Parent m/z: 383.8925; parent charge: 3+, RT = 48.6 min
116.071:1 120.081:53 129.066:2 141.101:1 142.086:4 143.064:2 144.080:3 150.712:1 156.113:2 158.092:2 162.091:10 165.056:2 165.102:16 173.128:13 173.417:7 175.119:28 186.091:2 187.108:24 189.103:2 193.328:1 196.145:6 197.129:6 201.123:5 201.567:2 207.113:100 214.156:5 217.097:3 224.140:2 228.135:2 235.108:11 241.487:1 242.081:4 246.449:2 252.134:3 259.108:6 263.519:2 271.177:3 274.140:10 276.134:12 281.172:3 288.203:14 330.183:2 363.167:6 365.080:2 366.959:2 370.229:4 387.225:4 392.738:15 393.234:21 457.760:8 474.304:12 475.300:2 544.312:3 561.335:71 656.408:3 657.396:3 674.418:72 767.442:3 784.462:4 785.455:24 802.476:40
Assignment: ISFQLSK[Carboxymethyl]IR
Reliability: 75%
Ion assignments:
mz,ion
207.113,int(SF-CO)
674.418,y5+
561.335,y4+
120.081,imm. F
802.476,y6+
175.119,y1+
785.455,y6-NH3+
392.738,y6-H2O++
288.203,y2+
173.128,a2+
276.134,int(FQ)
474.304,y3+
235.108,int(SF)
274.140,int(SK[Carboxymethyl])
363.167,int(SFQ)
201.123,b2+
387.225,int(LSK[Carboxymethyl])
784.462,y6-H2O+
281.172,y4++
656.408,y5-H2O+
544.312,y4-NH3+
271.177,y2-NH3+
217.097,int(SF-H2O)
657.396,y5-NH3+
330.183,b3-H2O+
158.092,y1-NH3+

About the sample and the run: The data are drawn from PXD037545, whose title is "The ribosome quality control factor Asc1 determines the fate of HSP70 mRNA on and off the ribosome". The biological source of the sample is Saccharomyces cerevisiae. Conditions of this sample: strain: BY4741; material: cell lysate; genotype: Asc1-3xFLAG tagged; treatment: heat shock 42°C; time: 1 h; medium: YPD; extract: anti-FLAG immunoprecipitation. Peptides were generated by digestion with trypsin. Instrument for these spectra: Orbitrap Fusion.